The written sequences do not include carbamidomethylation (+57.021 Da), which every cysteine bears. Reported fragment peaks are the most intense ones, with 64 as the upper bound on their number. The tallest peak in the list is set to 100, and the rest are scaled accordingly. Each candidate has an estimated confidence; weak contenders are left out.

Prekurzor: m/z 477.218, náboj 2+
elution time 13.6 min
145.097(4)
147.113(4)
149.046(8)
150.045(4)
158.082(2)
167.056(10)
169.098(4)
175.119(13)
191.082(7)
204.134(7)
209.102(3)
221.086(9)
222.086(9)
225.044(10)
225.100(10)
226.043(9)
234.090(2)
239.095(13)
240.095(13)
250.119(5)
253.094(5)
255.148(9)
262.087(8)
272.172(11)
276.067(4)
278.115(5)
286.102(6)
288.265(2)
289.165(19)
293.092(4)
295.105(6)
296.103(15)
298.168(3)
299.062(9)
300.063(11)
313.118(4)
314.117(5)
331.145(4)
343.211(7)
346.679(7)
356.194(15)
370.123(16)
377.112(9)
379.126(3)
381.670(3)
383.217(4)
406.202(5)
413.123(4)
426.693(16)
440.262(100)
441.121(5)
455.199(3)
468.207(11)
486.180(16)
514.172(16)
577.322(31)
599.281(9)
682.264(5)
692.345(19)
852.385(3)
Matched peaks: 169.098: int. PA, 175.119: y1, 225.100: int. DH-CO, 234.090: a2, 253.094: int. DH, 255.148: y2-NH3, 262.087: b2, 272.172: y2, 276.067: int. CD, 289.165: y5++, 343.211: y3, 346.679: y6++, 377.112: b3, 413.123: int. CDH, 426.693: y7++, 440.262: y4, 468.207: precursor-H2O++, 486.180: a4, 514.172: b4, 577.322: y5, 682.264: b6, 692.345: y6, 852.385: y7
Likeliest peptide: TCDHPAPR - 99%
Mods: only the fixed ones | Elemental formula: C38H60N14O13S | Share of listed intensity explained: 56% | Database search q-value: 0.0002 | Protein's organism: Mus musculus | Neutral mass: 952.421 Da | Residues the ladder does not order: none

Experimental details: Species: Mus musculus. Sample details: genotype: wild type; material: platelet releasate; treatment: thrombin 0.5 U/ml; time: 5 min; sex: male. The enzyme used for digestion was trypsin. Instrument used: Q Exactive HF. Fragmentation used: HCD.